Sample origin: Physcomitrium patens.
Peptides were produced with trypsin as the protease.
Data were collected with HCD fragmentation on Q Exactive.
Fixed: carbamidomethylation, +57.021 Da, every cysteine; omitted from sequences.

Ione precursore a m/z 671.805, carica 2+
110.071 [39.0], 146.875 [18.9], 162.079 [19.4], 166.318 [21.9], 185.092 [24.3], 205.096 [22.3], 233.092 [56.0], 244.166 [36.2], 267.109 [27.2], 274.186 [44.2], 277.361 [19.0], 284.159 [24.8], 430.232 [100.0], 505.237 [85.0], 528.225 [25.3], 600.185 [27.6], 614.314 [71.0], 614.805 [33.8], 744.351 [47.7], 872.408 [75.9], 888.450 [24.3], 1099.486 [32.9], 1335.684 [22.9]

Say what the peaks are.
m/z 274.186: y2 +VR
m/z 744.351: y6
m/z 872.408: y8 +GA
m/z 505.237: y9(2+) +H
m/z 205.096: b2 +GF
m/z 110.071: imm(H)

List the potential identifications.
* GFEHGAPEDEVR - very high

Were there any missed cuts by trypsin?
There are none.

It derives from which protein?
Superoxide dismutase [Cu-Zn] (PHYPA_025282, A0A2K1IVN7), residues 111 to 122; it is shared, with other genes numbering 1.

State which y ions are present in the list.
y2, y6, y8 and y9.

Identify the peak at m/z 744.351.
The signal at m/z 744.351 is annotated y6: the last 6 residues (PEDEVR), charge 1+.